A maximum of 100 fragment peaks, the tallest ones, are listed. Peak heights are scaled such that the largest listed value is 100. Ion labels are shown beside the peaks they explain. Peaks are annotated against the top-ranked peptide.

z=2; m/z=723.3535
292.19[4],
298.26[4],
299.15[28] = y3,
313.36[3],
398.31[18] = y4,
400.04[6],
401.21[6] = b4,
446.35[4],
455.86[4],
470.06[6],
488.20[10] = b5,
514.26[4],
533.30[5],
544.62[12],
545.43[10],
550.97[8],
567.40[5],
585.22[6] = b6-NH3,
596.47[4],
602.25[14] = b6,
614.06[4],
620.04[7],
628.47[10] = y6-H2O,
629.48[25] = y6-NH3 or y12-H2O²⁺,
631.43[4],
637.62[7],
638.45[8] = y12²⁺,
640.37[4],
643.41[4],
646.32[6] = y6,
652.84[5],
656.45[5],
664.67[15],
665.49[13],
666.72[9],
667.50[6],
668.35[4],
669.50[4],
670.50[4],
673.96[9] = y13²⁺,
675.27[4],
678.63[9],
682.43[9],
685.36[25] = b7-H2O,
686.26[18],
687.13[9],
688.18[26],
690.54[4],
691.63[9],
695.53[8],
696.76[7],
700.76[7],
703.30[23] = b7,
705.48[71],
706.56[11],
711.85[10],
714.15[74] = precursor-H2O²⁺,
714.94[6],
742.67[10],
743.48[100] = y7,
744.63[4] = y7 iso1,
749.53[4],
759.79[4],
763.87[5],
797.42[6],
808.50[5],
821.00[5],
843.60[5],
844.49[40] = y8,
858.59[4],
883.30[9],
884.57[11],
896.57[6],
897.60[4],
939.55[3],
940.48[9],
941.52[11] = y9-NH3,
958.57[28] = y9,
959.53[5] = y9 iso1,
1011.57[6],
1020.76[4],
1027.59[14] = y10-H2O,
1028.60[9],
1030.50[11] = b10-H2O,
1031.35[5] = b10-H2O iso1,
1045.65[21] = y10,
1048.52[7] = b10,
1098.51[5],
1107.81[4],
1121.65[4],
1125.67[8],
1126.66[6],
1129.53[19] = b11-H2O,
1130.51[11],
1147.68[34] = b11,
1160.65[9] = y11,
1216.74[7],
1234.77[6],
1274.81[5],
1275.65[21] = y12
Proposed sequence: VADDSNTPTFVSGK[+8.0142] [0.99]
Mods: a heavy SILAC label on K14 | Elemental formula: C55[13C]6H96N14[15N]2O24 | Calculated monoisotopic mass: 1444.6925 Da | Precursor mass error: -0.1 ppm | Intensity explained: 52% | Bonds covered: 10 of 13 | Protein's organism: Staphylococcus aureus | Order taken from the database: T9-F10, S12-K14

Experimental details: Material from Staphylococcus aureus subsp. aureus str. Newman was analysed. Peptides were produced with trypsin as the protease. Precursors were fragmented using CID. MS2 resolution: low (0.5 m/z tolerance).